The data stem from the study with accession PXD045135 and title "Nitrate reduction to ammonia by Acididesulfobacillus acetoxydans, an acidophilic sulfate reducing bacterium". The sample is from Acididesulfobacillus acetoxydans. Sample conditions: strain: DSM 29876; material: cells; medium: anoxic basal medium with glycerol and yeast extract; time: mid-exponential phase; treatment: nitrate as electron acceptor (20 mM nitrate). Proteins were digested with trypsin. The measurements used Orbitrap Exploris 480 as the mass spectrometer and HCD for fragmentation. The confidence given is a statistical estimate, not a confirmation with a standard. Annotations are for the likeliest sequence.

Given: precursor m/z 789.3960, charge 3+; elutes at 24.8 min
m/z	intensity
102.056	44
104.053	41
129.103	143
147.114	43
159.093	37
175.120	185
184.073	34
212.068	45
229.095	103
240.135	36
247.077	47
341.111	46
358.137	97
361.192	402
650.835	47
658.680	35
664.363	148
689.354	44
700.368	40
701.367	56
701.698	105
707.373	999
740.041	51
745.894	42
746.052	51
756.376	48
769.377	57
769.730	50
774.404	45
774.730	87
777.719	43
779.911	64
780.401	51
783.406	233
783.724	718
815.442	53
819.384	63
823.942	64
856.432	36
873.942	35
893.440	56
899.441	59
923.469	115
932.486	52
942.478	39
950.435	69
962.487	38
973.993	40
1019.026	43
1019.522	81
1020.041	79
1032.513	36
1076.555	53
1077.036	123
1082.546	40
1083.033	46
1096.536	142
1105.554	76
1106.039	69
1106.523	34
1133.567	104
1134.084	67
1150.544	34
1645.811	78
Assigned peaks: 175.120: y1 +R, 361.192: y5 2+, 689.354: y11 2+, 745.894: y12 2+ +I, 823.942: y13 2+ +R, 707.373: y17 3+, 247.077: b2 +MD, 650.835: b11 2+, 700.368: b12 2+ +V, 1645.811: b14 +MD, 1096.536: b18 2+, 819.384: y6-NH3, 1150.544: y9-NH3, 815.442: y13-NH3 2+, 923.469: y15-NH3 2+, 783.724: precursor-NH3 3+, 102.056: immonium E, 104.053: immonium M
Proposed peptide: MDEKSERIPLTVMDFNRER
ID confidence: very likely
Not ruled out: none found
Molecular formula: C99H164N30O33S2
Intensity explained: 51%
From protein: Cytochrome-c3 hydrogenase, gamma subunit (DEACI_2508, A0A8S0WPS0)
Species: Acididesulfobacillus acetoxydans
Residues the ladder does not order: M1-D2, E3-E6, P9-T11, M13-D14, F15-E18